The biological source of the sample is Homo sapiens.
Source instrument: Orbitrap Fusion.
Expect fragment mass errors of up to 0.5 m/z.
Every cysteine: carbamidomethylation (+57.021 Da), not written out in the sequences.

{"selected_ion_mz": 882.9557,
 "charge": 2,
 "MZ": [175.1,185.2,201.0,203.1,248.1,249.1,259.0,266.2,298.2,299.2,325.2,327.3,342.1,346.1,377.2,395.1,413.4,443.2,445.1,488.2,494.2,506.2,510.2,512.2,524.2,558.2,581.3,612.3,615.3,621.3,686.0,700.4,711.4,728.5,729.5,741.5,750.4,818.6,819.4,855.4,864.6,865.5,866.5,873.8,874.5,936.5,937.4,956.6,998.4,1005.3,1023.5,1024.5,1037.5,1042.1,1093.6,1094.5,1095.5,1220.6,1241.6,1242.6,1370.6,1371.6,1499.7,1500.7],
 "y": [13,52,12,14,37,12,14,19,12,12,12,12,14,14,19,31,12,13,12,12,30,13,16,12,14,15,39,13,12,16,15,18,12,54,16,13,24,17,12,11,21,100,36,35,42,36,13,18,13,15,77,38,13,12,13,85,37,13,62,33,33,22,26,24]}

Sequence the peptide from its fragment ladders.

The neutral mass calculated from the precursor m/z 882.9557 and charge 2+ is 1763.897 Da.

From a start of water plus a proton (19.018), the y ions read from the C-terminal end:
y 185.2: +166.2 = a gap (residues unknown)
y 298.2: +113.0 = L/I
y 494.2: +196.0 = a gap, perhaps P + V
y 581.3: +87.1 = S
y 728.5: +147.2 = F
y 865.5: +137.0 = H
y 936.5: +71.0 = A
y 1023.5: +87.0 = S
y 1094.5: +71.0 = A
y 1241.6: +147.1 = F
y 1370.6: +129.0 = E
y 1499.7: +129.1 = E
Intact peptide (MH+) less the final y ion: 265.2 = a gap, perhaps H + K/Q

b series, N-terminal end first, starting from the mass of a proton (1.007):
b2 266.2: +265.2 = a gap, perhaps H + K/Q
b3 395.1: +128.9 = E
b4 524.2: +129.1 = E
b 1037.5: +513.3 = a gap (residues unknown)

Together the steps give <gap 265.2>EEFASAHFS<gap 196.0>L<gap 166.2>, with each open stretch written as its mass. I and L are not distinguished.

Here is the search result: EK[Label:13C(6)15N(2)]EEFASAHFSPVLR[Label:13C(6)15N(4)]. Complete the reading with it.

The gap of 265.2 is EK[Label:13C(6)15N(2)], calculated 265.152.
The gap of 196.0 is PV, calculated 196.121.
The gap of 166.2 is R[Label:13C(6)15N(4)], calculated 166.109.
Whole peptide: calculated 1763.896 Da, measured 1763.897.

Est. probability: 0.99
Ions assigned: y7 = 865.5; y10 = 1094.5; y9 = 1023.5; y11 = 1241.6; y6 = 728.5; y1 = 185.2; y5 = 581.3; y9 isotope = 1024.5; y10 isotope = 1095.5; b2-18 = 248.1; y7 isotope = 866.5; y8 = 936.5; parent-18^2 = 873.8; y12 = 1370.6; y11 isotope = 1242.6; b3 = 395.1; y4 = 494.2; y13 = 1499.7; y13^2 = 750.4; y13 isotope = 1500.7; y12 isotope = 1371.6; b2 = 266.2; b3-18 = 377.2; y14^2 = 818.6; y6 isotope = 729.5; y11^2 = 621.3; y12^2 = 686.0; b4 = 524.2; b4-18 = 506.2; y11-18^2 = 612.3; y8 isotope = 937.4; b9 = 1037.5; y13-18^2 = 741.5; y9^2 = 512.2; y2 = 298.2; y6-17 = 711.4